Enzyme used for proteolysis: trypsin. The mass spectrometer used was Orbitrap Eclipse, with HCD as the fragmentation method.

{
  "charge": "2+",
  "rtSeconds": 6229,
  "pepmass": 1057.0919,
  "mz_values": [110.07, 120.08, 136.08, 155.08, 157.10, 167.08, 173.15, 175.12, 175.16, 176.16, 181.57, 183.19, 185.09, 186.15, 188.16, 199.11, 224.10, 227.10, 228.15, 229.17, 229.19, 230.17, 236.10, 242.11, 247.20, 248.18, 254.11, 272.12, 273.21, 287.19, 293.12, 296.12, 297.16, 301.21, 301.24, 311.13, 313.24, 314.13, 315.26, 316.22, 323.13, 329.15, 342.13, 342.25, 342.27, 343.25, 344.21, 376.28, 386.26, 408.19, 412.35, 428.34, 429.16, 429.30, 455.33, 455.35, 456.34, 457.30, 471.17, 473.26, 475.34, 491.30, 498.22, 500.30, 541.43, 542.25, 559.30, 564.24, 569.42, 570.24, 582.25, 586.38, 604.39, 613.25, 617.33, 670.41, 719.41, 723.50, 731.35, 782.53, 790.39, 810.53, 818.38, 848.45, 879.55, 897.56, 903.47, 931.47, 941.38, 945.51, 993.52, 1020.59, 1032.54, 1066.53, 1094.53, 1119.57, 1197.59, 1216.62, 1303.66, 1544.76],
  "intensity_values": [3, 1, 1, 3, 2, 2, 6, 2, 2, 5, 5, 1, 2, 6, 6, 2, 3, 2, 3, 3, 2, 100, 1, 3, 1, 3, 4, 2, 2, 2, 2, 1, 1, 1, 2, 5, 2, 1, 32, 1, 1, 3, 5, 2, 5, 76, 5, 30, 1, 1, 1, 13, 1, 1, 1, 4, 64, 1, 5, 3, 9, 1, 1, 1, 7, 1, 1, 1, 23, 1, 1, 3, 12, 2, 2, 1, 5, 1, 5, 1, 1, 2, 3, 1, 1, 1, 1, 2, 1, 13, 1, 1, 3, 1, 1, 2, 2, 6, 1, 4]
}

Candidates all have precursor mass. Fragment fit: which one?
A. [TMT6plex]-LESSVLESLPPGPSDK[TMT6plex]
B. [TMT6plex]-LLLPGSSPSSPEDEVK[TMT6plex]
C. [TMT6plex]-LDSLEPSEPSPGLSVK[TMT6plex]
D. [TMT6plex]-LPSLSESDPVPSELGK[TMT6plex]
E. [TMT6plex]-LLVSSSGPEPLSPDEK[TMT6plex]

The answer is B, [TMT6plex]-LLLPGSSPSSPEDEVK[TMT6plex].

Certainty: very strong, 99%
Assigned peaks: int PG 155.08, int SP-CO 157.10, int SP-H2O 167.08, int SP 185.09, int PE-CO 199.11, int PGS-H2O 224.10, int PE 227.10, tag ion 230.17, int PGS 242.11, int SSP-H2O 254.11, int SSP 272.12, int SPE-H2O 296.12, int SPE 314.13, a1 315.26, int PGSS 329.15, int PED 342.13, b1 343.25, y1 376.28, a2 428.34, int SPED 429.16, b2 456.34, int PEDE 471.17, y2 475.34, int PSSPE 498.22, a3 541.43, b3 569.42, int PEDEV 570.24, y3-H2O 586.38, y3 604.39, int PSSPED 613.25, y4 719.41, b5 723.50, a6 782.53, b6 810.53, y5 848.45, b7-H2O 879.55, b7 897.56, y6 945.51, y7 1032.54, y8 1119.57, y9 1216.62, y10 1303.66, y13 1544.76
Probable co-eluting peptide: [TMT6plex]-GSGQGDSLYPVGYLDK[TMT6plex], 2+, precursor 1057.56. Ions: y2 491.30, b4 559.30, b6 731.35, b7 818.38, b8 931.47, y7 1020.59, b9 1094.53